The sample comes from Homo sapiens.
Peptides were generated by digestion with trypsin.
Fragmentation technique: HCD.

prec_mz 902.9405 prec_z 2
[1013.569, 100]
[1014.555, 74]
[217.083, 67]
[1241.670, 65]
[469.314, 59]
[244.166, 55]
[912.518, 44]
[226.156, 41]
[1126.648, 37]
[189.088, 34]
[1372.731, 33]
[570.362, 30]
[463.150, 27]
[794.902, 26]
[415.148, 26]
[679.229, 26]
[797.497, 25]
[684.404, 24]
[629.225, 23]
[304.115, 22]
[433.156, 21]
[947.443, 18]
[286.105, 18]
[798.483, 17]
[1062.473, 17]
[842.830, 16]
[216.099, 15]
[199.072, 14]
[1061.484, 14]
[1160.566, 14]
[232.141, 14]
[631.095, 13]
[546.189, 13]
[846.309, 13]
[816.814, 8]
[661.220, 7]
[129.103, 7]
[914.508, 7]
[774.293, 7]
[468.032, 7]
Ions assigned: 244.166 y2, 469.314 y4, 570.362 y5, 684.404 y6, 797.497 y7, 912.518 y8, 1013.569 y9, 1126.648 y10, 1241.670 y11, 1372.731 y12, 794.902 y14 2+, 217.083 b2, 304.115 b3, 433.156 b4, 679.229 b6, 129.103 y1-H2O, 226.156 y2-H2O, 199.072 b2-H2O, 286.105 b3-H2O, 415.148 b4-H2O, 546.189 b5-H2O, 661.220 b6-H2O, 774.293 b7-H2O, 189.088 a2, 216.099 NT internal, 463.150 SQ[Deamidated]MD internal
Top hit: SESQ[Deamidated]MDITDINTPKPK (99%)
Modifications: deamidation on Q4
Molecular formula: C75H125N19O30S
Matched intensity: 77%
Cleavages seen: 12 of 15
Organism: Homo sapiens
Observed mass: 1803.866 Da
Stretches of unproven order: S1-E2, P13-K14, P15-K16